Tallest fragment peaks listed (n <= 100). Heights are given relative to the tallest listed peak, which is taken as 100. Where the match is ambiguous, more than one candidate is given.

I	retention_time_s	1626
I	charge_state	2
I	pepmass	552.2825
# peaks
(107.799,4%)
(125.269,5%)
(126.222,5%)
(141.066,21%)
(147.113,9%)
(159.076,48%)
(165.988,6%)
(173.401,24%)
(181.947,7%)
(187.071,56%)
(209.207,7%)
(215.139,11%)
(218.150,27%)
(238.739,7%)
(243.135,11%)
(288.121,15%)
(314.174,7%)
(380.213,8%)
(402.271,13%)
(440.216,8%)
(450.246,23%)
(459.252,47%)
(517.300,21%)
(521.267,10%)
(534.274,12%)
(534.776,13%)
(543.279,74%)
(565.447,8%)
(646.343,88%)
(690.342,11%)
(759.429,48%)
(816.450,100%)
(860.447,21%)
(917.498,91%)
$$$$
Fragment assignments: y1 (147.113), y2 (218.150), y4 (402.271), y5 (517.300), y6 (646.343), y7 (759.429), y7++ (380.213), y8 (816.450), y9 (917.498), y9++ (459.252), b2 (187.071), b3 (288.121), y9-H2O++ (450.246), b5-H2O (440.216), a2 (159.076), precursor-H2O++ (543.279), internal LE-CO (215.139), internal LE (243.135)
What it could be:
1) GETGLEDAIAK - confident, 99%
Chemical formula: C46H78N12O19 | Theoretical neutral mass: 1102.5506 Da | Cleavages seen: 8 of 10 | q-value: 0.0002 | Protein: 30S ribosomal protein S1 (rpsA, A0A0D8FSJ1) | Position in protein: 25-35 | Measured neutral mass: 1102.550 Da | Specificity: one end was not made by the enzyme | Order not shown by the fragments: G1-E2, A8-I9

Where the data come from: The sample under study is from Ferrimicrobium acidiphilum DSM 19497. Sample conditions: run type: fraction series; strain: DSM 19497; material: cells; fraction: basic reverse phase fraction 03. The proteins were cleaved with trypsin. How were the spectra acquired? On Orbitrap Fusion, using HCD.